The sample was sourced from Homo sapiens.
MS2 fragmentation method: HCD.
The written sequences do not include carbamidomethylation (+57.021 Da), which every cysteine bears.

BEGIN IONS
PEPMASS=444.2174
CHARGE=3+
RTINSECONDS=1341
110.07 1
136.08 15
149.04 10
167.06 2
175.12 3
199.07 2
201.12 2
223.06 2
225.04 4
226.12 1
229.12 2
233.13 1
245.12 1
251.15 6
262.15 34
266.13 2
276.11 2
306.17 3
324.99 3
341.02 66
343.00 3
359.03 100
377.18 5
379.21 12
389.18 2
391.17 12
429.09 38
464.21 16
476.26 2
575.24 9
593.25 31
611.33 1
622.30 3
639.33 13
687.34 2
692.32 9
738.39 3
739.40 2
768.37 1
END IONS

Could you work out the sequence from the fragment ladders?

Taking the precursor at m/z 444.2174 with its charge of 3+, we get a neutral mass of 1329.630 Da.

y series, read from the C-terminus, starting from water plus a proton (19.018):
y1 175.12: +156.10 = R
y2 262.15: +87.03 = S
y3 377.18: +115.03 = D
y4 464.21: +87.03 = S
y5 593.25: +129.04 = E
y6 692.32: +99.07 = V
Gap from the last y ion to MH+: 638.32 = a gap, left open

b ions in order from the N-terminus, measured from a proton (1.007):
b2 251.15: +250.14 = a gap that fits H + L/I (order open)
b3 379.21: +128.06 = Q
b4 476.26: +97.05 = P
b5 639.33: +163.07 = Y
b6 738.39: +99.06 = V

What the steps support is [250.14 Da]QPYVESDSR; they leave the rest open.

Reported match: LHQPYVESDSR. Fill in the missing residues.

250.14 = LH (calculated 250.143)
Whole peptide: calculated 1329.631 Da, measured 1329.630.

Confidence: 0.99
Labelled peaks: y1+ +R (175.12); y2+ +S (262.15); y3+ +D (377.18); y4+ +S (464.21); y5+ +E (593.25); y6+ +V (692.32); b2+ +LH (251.15); b3+ +Q (379.21); b4+ +P (476.26); b5+ +Y (639.33); b6+ +V (738.39); y2-NH3+ (245.12); y5-H2O+ (575.24); b5-NH3+ (622.30); a5+ (611.33); internal QPY (389.18); H immonium (110.07); Y immonium (136.08)